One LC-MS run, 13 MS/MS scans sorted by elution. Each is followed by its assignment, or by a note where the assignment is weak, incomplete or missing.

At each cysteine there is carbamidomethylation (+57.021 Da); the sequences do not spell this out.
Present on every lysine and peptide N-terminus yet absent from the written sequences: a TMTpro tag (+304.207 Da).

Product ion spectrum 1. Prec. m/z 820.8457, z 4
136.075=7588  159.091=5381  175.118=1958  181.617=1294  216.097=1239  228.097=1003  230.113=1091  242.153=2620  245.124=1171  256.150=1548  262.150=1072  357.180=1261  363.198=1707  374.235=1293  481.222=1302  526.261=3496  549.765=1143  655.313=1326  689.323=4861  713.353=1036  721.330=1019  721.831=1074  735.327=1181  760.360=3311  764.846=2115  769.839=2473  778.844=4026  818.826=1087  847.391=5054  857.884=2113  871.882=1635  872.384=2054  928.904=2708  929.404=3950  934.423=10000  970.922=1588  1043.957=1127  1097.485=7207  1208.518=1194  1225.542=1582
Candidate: S[+79.9663]HSDNDRPNCSWNTQYSSAYYTSR
Conf.: near certain
Not ruled out: n/a
Interpreted peaks:
136.08 imm. Y
159.09 imm. W
175.12 y_1+
216.10 internal NT
230.11 internal TQ
245.12 y_2-NH3+
256.15 b_2-H3PO4++
262.15 y_2+
357.18 b_4-H3PO4++
363.20 y_3+
526.26 y_4+
549.77 b_7-H3PO4++
655.31 b_9-H3PO4++
689.32 y_5+
713.35 b_4-H3PO4+
735.33 b_10-H3PO4++
760.36 y_6+
778.84 b_11-H3PO4++
818.83 b_11-H2O++
847.39 y_7+
871.88 b_12-H3PO4++
872.38 b_12-H3PO4++ isotope
928.90 b_13-H3PO4++
929.40 b_13-H3PO4++ isotope
934.42 y_8+
1097.49 y_9+
1208.52 y_10-NH3+
1225.54 y_10+

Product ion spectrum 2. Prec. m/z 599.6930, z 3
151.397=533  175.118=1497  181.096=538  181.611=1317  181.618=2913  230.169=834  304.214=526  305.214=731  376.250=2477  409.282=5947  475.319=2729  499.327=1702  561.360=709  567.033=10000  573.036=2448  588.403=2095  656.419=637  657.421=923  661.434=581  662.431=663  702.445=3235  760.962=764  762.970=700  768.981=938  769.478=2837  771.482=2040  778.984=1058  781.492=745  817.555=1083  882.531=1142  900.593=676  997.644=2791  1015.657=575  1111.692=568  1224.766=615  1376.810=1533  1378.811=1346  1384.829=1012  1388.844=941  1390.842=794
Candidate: AVLNPT[+79.9663]PIKR
Conf.: near certain
Not ruled out: n/a
Interpreted peaks:
175.12 y_1+
304.21 y_2++
305.21 cleaved tag
376.25 b_1+
409.28 y_4++
475.32 b_2+
499.33 y_6-H3PO4++
567.03 precursor-H3PO4+++
588.40 b_3+
702.45 b_4+
781.49 b_5-H2O+
817.56 y_4+
882.53 b_6-H3PO4+
900.59 y_5-H3PO4+
997.64 y_6-H3PO4+
1111.69 y_7-H3PO4+
1224.77 y_8-H3PO4+

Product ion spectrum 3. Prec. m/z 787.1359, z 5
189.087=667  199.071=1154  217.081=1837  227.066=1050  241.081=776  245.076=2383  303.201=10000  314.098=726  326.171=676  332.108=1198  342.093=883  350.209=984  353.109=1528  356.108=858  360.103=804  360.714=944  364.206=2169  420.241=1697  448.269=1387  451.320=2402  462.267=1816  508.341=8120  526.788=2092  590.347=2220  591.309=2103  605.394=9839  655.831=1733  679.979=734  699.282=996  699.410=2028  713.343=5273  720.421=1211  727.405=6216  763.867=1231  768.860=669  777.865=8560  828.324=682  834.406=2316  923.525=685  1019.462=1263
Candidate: DLGHPVEEEDELES[+79.9663]GDQEDEDDESEDPGK
Conf.: very likely
Not ruled out: DLGHPVEEEDELESGDQEDEDDES[+79.9663]EDPGK - long shot
Interpreted peaks, taking the likeliest candidate:
189.09 internal ES-CO
199.07 internal ES-H2O
217.08 internal ES
227.07 internal ED-H2O
245.08 internal ED
303.20 y_3++
314.10 internal DES-H2O
326.17 internal PVE
332.11 internal DES
342.09 internal DED-H2O
360.10 internal DED
360.71 y_4++
364.21 b_4++
420.24 b_1+
451.32 y_1+
462.27 b_6++
508.34 y_2+
526.79 b_7++
590.35 b_3+
591.31 b_8++
605.39 y_3+
655.83 b_9++
699.28 internal PVEEED
699.41 a_4+
713.34 b_10++
720.42 y_4+
727.41 b_4+
768.86 b_11-H2O++
777.87 b_11++
834.41 b_12++
923.53 b_6+
1019.46 b_16-H3PO4++

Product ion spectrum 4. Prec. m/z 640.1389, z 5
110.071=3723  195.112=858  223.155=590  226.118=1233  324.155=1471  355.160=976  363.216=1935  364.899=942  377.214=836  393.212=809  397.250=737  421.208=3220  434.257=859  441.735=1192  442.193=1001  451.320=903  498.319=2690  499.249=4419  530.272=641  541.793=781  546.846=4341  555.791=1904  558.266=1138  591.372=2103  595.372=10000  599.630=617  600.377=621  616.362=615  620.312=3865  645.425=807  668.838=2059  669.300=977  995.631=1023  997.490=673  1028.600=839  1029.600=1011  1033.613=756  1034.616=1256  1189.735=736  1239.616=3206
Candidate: ELS[+79.9663]HEDLEPPPEHIPPPPRPPK
Conf.: near certain
Not ruled out: n/a
Interpreted peaks:
110.07 imm. H
195.11 internal PP
324.16 internal EPP
364.90 y_7+++
377.21 b_4-H3PO4++
397.25 y_8+++
421.21 internal EPPP
434.26 b_1+
441.74 b_5-H3PO4++
451.32 y_1+
498.32 y_6++
499.25 b_6-H3PO4++
546.85 y_7++
555.79 b_7-H3PO4++
558.27 internal PPPEH
595.37 y_8++
616.36 b_3-H3PO4+
620.31 b_8-H3PO4++
645.43 y_3+
668.84 b_9-H3PO4++
669.30 b_8++
995.63 y_6+
997.49 b_6-H3PO4+
1189.74 y_8+
1239.62 b_8-H3PO4+

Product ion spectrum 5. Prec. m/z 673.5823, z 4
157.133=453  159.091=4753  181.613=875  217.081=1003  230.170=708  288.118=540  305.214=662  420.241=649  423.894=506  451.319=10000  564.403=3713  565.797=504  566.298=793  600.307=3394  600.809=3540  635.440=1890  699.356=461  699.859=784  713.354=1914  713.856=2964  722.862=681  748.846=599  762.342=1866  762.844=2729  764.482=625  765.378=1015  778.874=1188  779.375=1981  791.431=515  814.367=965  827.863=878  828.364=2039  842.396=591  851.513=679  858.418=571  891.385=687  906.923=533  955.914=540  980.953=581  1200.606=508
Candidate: DNTRPGANS[+79.9663]PEMWSEAIK
Conf.: near certain
Not ruled out: n/a
Interpreted peaks:
159.09 imm. W
217.08 internal SE
288.12 internal SEA
305.21 cleaved tag
420.24 b_1+
451.32 y_1+
564.40 y_2+
565.80 b_8++
600.31 b_9-H3PO4++
600.81 b_9-H3PO4++ isotope
635.44 y_3+
713.35 b_11-H3PO4++
713.86 b_11-H3PO4++ isotope
762.34 b_11++
762.84 b_11++ isotope
764.48 y_4+
778.87 b_12-H3PO4++
779.38 b_12-H3PO4++ isotope
791.43 b_4+
827.86 b_12++
851.51 y_5+
955.91 b_14-NH3++

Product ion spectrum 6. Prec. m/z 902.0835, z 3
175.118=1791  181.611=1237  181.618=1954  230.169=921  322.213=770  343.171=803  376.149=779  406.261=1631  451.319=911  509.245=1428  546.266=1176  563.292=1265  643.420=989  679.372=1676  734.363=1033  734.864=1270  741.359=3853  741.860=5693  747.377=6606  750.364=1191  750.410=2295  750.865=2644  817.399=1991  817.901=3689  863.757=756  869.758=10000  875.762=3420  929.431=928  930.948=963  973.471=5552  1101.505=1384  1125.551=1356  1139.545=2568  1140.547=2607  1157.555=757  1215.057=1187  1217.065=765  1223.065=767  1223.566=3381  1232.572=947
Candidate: TWSAPYDGERPS[+79.9663]PEPSPFGSR
Conf.: very likely
Not ruled out: n/a
Interpreted peaks:
175.12 y_1+
343.17 internal GER
376.15 internal PYD
406.26 b_1+
546.27 y_5-NH3+
563.29 y_5+
679.37 b_3+
734.36 b_10++
734.86 b_10++ isotope
741.36 y_14-H3PO4++
741.86 y_14-H3PO4++ isotope
747.38 y_7+
750.41 b_4+
817.40 b_12-H3PO4++
817.90 b_12-H3PO4++ isotope
973.47 y_9+
1125.55 b_7+
1139.55 y_11-H3PO4+
1140.55 y_11-H3PO4+ isotope

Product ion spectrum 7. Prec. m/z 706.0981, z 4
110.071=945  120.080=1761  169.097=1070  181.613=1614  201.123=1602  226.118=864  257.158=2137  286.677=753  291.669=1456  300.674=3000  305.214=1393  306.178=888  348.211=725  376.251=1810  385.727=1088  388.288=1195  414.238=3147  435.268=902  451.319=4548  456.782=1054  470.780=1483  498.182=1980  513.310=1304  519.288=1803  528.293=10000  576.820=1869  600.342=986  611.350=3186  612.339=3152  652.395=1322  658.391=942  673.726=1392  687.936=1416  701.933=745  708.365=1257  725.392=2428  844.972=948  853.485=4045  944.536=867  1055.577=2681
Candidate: AHSLGGLDPAFTS[+79.9663]TEDLNCK
Conf.: toss-up
Not ruled out: AHSLGGLDPAFTST[+79.9663]EDLNCK - long shot; AHSLGGLDPAFT[+79.9663]STEDLNCK - long shot
Interpreted peaks, taking the likeliest candidate:
110.07 imm. H
120.08 imm. F
169.10 internal PA
201.12 internal SL
257.16 b_2++
291.67 b_3-H2O++
300.67 b_3++
305.21 cleaved tag
306.18 y_2++
348.21 b_4-H2O++
376.25 b_1+
385.73 b_5++
414.24 b_6++
451.32 y_1+
470.78 b_7++
513.31 b_2+
519.29 b_8-H2O++
528.29 b_8++
576.82 b_9++
600.34 b_3+
611.35 y_2+
612.34 b_10++
708.37 y_3-NH3+
725.39 y_3+
1055.58 b_8+

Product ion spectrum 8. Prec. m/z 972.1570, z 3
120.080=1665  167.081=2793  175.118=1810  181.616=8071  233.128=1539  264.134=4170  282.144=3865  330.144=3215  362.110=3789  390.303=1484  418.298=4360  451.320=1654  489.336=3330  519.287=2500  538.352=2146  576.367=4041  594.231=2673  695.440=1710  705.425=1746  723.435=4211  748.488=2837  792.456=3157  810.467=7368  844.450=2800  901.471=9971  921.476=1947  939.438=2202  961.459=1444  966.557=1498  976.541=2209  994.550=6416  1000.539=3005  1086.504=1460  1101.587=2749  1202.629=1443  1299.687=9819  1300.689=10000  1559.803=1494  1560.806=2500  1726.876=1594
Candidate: LASFSPSPPS[+79.9663]PYPTTVGPVESSGLR
Conf.: very likely
Not ruled out: n/a
Interpreted peaks:
120.08 imm. F
175.12 y_1+
264.13 internal PSP-H2O
282.14 internal PSP
362.11 internal PPS[+79.9663]
390.30 a_1+
418.30 b_1+
489.34 b_2+
519.29 y_5+
576.37 b_3+
695.44 a_4+
705.43 b_4-H2O+
723.44 b_4+
792.46 b_5-H2O+
810.47 b_5+
844.45 y_8+
901.47 y_9+
966.56 a_7+
976.54 b_7-H2O+
994.55 b_7+
1000.54 y_10+
1101.59 y_11+
1202.63 y_12+
1299.69 y_13+
1300.69 y_13+ isotope
1559.80 y_15+
1560.81 y_15+ isotope

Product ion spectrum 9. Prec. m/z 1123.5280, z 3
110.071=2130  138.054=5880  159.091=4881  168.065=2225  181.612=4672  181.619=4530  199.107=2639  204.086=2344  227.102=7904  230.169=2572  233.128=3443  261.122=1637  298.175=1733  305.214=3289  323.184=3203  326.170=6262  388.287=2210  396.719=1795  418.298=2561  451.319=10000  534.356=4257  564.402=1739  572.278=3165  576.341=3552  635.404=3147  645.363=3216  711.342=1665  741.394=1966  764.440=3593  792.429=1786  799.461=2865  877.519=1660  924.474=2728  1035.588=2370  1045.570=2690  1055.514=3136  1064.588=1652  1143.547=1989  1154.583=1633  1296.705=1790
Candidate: RDS[+79.9663]FIGTPYWM[+15.9949]APEVVMCETM[+15.9949]K
Conf.: toss-up
Not ruled out: n/a
Interpreted peaks:
159.09 imm. W
305.21 cleaved tag
323.18 b_3-H3PO4++
326.17 internal PEV
396.72 b_4-H3PO4++
451.32 y_1+
534.36 y_2-CH4SO+
572.28 b_7-H2O++
576.34 b_2+
635.40 y_3-CH4SO+
645.36 b_3-H3PO4+
711.34 b_9++
792.43 b_4-H3PO4+
924.47 y_5-CH4SO+
1055.51 y_6-CH4SO+
1143.55 b_7-H2O+
1154.58 y_7-CH4SO+

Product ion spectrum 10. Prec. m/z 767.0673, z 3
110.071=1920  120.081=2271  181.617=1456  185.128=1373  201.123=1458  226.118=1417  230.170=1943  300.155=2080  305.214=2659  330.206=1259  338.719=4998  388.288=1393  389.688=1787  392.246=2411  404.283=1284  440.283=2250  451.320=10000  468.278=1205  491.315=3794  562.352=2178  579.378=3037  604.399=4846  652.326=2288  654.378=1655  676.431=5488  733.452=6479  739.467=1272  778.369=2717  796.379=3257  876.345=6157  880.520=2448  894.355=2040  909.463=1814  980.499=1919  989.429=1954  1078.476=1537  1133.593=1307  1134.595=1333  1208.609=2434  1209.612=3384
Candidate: YS[+79.9663]DGSIALDIFGPQK
Conf.: near certain
Not ruled out: n/a
Interpreted peaks:
120.08 imm. F
185.13 internal IA
201.12 internal SI
226.12 internal PQ
300.16 internal ALD
305.21 cleaved tag
330.21 y_3-NH3++
338.72 y_3++
440.28 a_1+
451.32 y_1+
468.28 b_1+
562.35 y_2-NH3+
579.38 y_2+
652.33 b_3-H3PO4+
676.43 y_3+
733.45 y_4+
796.38 b_5-H3PO4+
876.35 b_5-H2O+
880.52 y_5+
894.36 b_5+
909.46 b_6-H3PO4+
980.50 b_7-H3PO4+
989.43 b_6-H2O+
1078.48 b_7+
1208.61 b_9-H3PO4+
1209.61 b_9-H3PO4+ isotope

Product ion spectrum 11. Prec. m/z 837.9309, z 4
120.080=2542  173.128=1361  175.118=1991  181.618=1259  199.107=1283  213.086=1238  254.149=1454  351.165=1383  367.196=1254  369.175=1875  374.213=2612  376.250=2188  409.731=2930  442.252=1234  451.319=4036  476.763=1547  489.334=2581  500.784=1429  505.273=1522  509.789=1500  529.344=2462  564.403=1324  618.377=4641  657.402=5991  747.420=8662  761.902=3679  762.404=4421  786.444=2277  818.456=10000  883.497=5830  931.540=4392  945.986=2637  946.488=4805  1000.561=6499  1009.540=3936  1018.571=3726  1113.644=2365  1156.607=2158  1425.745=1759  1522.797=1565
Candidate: ALEEALSIQTPPSSPPTAFGS[+79.9663]PEGAGALLR
Conf.: near certain
Not ruled out: n/a
Interpreted peaks:
120.08 imm. F
175.12 y_1+
199.11 internal TP
367.20 internal PPTA
369.18 internal PPSS
376.25 b_1+
442.25 y_9++
476.76 y_10-H3PO4++
489.33 b_2+
505.27 y_11-H3PO4++
529.34 y_5+
618.38 b_3+
657.40 y_7+
747.42 b_4+
761.90 y_16-H3PO4++
762.40 y_16-H3PO4++ isotope
786.44 y_8+
818.46 b_5+
883.50 y_9+
931.54 b_6+
945.99 y_20-H3PO4++
946.49 y_20-H3PO4++ isotope
1000.56 b_7-H2O+
1009.54 y_11-H3PO4+
1018.57 b_7+
1113.64 b_8-H2O+
1156.61 y_12-H3PO4+
1425.75 y_15-H3PO4+
1522.80 y_16-H3PO4+

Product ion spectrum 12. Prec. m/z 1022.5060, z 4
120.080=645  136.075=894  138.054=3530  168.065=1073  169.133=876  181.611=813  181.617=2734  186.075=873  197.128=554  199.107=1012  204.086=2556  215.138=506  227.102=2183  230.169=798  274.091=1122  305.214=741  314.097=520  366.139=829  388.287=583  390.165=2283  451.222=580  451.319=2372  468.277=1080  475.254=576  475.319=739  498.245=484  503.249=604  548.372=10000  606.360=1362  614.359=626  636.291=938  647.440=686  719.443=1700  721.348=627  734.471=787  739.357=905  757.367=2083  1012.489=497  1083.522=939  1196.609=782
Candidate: YSSDPTGALTEDSIDDTFLPVPEY[+79.9663]INQSVPK
Conf.: long shot
Not ruled out: YSSDPTGALTEDS[+79.9663]IDDTFLPVPEYINQSVPK - long shot; YSSDPTGALT[+79.9663]EDSIDDTFLPVPEYINQSVPK - long shot; YSSDPTGALTEDSIDDT[+79.9663]FLPVPEYINQSVPK - long shot
Interpreted peaks, taking the likeliest candidate:
120.08 imm. F
136.08 imm. Y
169.13 internal PV-CO
197.13 internal PV
199.11 internal PT
215.14 internal LT
227.10 internal PE
305.21 cleaved tag
451.32 y_1+
468.28 b_1+
548.37 y_2+
647.44 y_3+
734.47 y_4+
739.36 b_4-H2O+
757.37 b_4+
1012.49 b_7+
1083.52 b_8+
1196.61 b_9+

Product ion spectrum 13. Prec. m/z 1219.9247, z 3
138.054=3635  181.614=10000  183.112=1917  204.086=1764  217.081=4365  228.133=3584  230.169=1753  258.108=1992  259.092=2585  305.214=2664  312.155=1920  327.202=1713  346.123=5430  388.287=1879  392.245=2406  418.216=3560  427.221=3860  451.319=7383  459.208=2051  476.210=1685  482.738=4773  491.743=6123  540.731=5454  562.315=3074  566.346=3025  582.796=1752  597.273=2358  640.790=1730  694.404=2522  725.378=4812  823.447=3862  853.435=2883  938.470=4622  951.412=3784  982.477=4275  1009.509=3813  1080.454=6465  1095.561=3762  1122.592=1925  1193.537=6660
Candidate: STS[+79.9663]YQELSEELVQVVENSELADEQDK
Conf.: likely
Not ruled out: ST[+79.9663]SYQELSEELVQVVENSELADEQDK - long shot
Interpreted peaks, taking the likeliest candidate:
217.08 internal SE
228.13 internal VQ
258.11 internal QE
259.09 internal EE
305.21 cleaved tag
327.20 internal VQV
346.12 internal SEE
392.25 b_1+
451.32 y_1+
459.21 internal ELSE
562.32 b_3-H3PO4+
566.35 y_2+
694.40 y_3+
725.38 b_4-H3PO4+
823.45 y_4+
853.44 b_5-H3PO4+
938.47 y_5+
951.41 b_5+
982.48 b_6-H3PO4+
1009.51 y_6+
1080.45 b_6+
1095.56 b_7-H3PO4+
1122.59 y_7+
1193.54 b_7+

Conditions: Taxon: Homo sapiens. Urea lysis, reduction/alkylation, LysC/trypsin digestion, TMT16 labelling, pooling, Fe-NTA phosphopeptide enrichment, StageTip desalting; hrMS2 on Orbitrap Eclipse (flow-through fractionated by basic reverse phase for RTS-SPS-MS3). Sample conditions: strain: RPE1; material: cells; tmt mix: wild type and Cdh1 mutant, barasertib and untreated. Protease used: trypsin. These are HCD spectra acquired on Orbitrap Eclipse.